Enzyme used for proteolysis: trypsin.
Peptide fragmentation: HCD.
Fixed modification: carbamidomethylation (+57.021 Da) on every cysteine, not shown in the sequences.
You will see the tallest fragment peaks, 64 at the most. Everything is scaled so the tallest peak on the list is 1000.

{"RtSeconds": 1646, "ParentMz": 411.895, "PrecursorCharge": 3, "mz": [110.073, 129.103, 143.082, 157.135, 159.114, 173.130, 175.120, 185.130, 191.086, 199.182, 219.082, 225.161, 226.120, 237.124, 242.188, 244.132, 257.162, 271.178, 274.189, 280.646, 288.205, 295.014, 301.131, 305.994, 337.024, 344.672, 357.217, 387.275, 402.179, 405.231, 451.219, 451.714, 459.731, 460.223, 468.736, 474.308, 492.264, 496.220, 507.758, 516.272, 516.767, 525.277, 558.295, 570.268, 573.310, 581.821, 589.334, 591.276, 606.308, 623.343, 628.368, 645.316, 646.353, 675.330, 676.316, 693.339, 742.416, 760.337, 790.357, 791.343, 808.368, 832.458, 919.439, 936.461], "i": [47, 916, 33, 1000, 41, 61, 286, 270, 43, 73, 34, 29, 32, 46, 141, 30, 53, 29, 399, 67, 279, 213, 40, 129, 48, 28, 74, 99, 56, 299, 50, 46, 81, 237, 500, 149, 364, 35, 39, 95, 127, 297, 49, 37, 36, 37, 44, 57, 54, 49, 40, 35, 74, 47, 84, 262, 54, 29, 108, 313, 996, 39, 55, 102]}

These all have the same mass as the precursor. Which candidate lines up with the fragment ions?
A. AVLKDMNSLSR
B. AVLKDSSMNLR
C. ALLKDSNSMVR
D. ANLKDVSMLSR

Answer: C (ALLKDSNSMVR). b and y ions that find a matching peak: 2 for A, 3 for B, 14 for C and 2 for D.

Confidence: very strong
Ion assignments: a2 157.14, y1 175.12, b2 185.13, internal SM-CO 191.09, internal SM 219.08, internal LK 242.19, internal KD 244.13, y2-NH3 257.16, y2 274.19, internal LKD 357.22, y3 405.23, y8-H2O++ 459.73, y8-NH3++ 460.22, y8++ 468.74, y4 492.26, y9-H2O++ 516.27, y9-NH3++ 516.77, y9++ 525.28, y10-NH3++ 573.31, y10++ 581.82, y5 606.31, b6 628.37, y6-H2O 675.33, y6-NH3 676.32, y6 693.34, b7 742.42, y7-H2O 790.36, y7-NH3 791.34, y7 808.37, y8-NH3 919.44, y8 936.46